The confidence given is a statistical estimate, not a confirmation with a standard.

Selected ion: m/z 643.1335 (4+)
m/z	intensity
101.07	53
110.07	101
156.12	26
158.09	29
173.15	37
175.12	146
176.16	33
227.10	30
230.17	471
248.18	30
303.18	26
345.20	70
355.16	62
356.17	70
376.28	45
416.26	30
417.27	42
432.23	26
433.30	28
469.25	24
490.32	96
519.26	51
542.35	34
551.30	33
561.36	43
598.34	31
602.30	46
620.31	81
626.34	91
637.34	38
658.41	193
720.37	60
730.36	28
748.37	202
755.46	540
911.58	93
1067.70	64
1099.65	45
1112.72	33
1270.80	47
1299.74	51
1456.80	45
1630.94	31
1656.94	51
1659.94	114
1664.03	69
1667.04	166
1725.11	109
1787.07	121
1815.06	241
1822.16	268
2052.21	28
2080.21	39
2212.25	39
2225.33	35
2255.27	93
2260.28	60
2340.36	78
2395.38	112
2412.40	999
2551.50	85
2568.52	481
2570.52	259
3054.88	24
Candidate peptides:
1) [TMT6plex]-DSSTQPPK[TMT6plex]SAK[TMT6plex]PPAGGK[TMT6plex]	firm, 99%
PTMs: a TMT 6/10/11-plex tag on the N-terminus, a TMT 6/10/11-plex tag on K8, a TMT 6/10/11-plex tag on K11 and a TMT 6/10/11-plex tag on K17
Theoretical neutral mass: 2568.5047 Da
Cleavages seen: 14 of 16
Source protein: Zinc finger CCCH domain-containing protein 18 (ZC3H18, Q86VM9)
Position in protein: 773-789
Species: Homo sapiens
Measured neutral mass: 2568.505 Da
Order not fixed by the main ion series: P7-K8, S9-A10
Peak assignments:
101.07	53	Q immonium
110.07	101	?
156.12	26	?
158.09	29	?
173.15	37	?
175.12	146	?
176.16	33	?
227.10	30	?
230.17	471	intact tag
248.18	30	?
303.18	26	?
345.20	70	b(1)
355.16	62	?
356.17	70	?
376.28	45	y(1)
416.26	30	?
417.27	42	?
432.23	26	b(2)
433.30	28	y(2)
469.25	24	?
490.32	96	y(3)
519.26	51	b(3)
542.35	34	int. PK[TMT6plex]S
551.30	33	?
561.36	43	y(4)
598.34	31	?
602.30	46	b(4)-H2O
620.31	81	b(4)
626.34	91	?
637.34	38	?
658.41	193	y(5)
720.37	60	a(5)
730.36	28	b(5)-H2O
748.37	202	b(5)
755.46	540	y(6)
911.58	93	y(12)++
1067.70	64	int. PPK[TMT6plex]SAK[TMT6plex]
1099.65	45	?
1112.72	33	y(7)
1270.80	47	y(9)
1299.74	51	b(8)
1456.80	45	?
1630.94	31	?
1656.94	51	?
1659.94	114	?
1664.03	69	?
1667.04	166	?
1725.11	109	y(11)
1787.07	121	a(11)
1815.06	241	b(11)
1822.16	268	y(12)
2052.21	28	a(14)
2080.21	39	b(14)
2212.25	39	?
2225.33	35	y(16)
2255.27	93	?
2260.28	60	?
2340.36	78	?
2395.38	112	?
2412.40	999	?
2551.50	85	?
2568.52	481	?
2570.52	259	?
3054.88	24	?

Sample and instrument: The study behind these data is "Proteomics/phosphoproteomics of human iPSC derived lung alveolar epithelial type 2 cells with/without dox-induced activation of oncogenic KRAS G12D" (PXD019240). The sample derives from Homo sapiens. Sample details: strain: iPSC line with NKX2-1 GFP and SFTPC tdTomato reporters; material: iPSC-derived alveolar epithelial type 2 cells; genotype: doxycycline-inducible KRAS G12D in AAVS1; extract: whole proteome; tmt mix: doxycycline vs vehicle. Proteins were digested with trypsin. Instrument: Q Exactive HF-X. The peak lists were processed by MaxQuant, which moves fragments of known charge to their 1+ m/z.